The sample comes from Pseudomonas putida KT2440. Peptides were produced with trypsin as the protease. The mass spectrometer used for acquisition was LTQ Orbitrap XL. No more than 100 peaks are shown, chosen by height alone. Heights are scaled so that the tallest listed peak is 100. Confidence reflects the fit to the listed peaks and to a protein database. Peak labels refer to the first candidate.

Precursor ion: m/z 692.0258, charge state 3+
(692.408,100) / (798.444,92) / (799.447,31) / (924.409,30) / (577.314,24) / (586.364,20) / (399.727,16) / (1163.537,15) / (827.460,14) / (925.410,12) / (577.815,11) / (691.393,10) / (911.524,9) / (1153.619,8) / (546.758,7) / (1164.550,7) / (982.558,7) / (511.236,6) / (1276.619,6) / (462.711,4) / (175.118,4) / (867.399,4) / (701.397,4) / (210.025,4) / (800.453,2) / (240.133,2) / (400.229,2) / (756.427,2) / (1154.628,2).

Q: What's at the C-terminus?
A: R, that is, arginine.

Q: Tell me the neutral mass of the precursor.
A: The expression (m/z − 1.00728) × 3 evaluates to 2073.056 Da.

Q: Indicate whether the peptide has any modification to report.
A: Yes, it is modified: carbamidomethylation on C6.

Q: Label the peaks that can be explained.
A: 175.118: y1 +R | 586.364: y5 | 701.397: y6 +D | 798.444: y7 +P | 399.727: y7++ | 911.524: y8 +L | 982.558: y9 +A | 867.399: b7 | 924.409: b8 +G | 462.711: b8++ | 511.236: b9++ +P | 546.758: b10++ +A | 1163.537: b11 +A | 1276.619: b12 +L | 240.133: internal PAA | 400.229: y7++ isotope | 799.447: y7 isotope | 800.453: y7 2nd isotope | 925.410: b8 isotope | 1164.550: b11 isotope

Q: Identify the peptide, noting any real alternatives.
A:
#1 RAFNFC(+57.02)AGPAALPDAVLQR: 0.99

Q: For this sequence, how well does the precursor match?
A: Expected m/z 692.0265; deviation -1.1 ppm.

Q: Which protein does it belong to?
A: Phosphoserine aminotransferase (serC, Q88M07), residues 4 to 22.

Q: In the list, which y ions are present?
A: y1, y5, y6, y7, y8 and y9.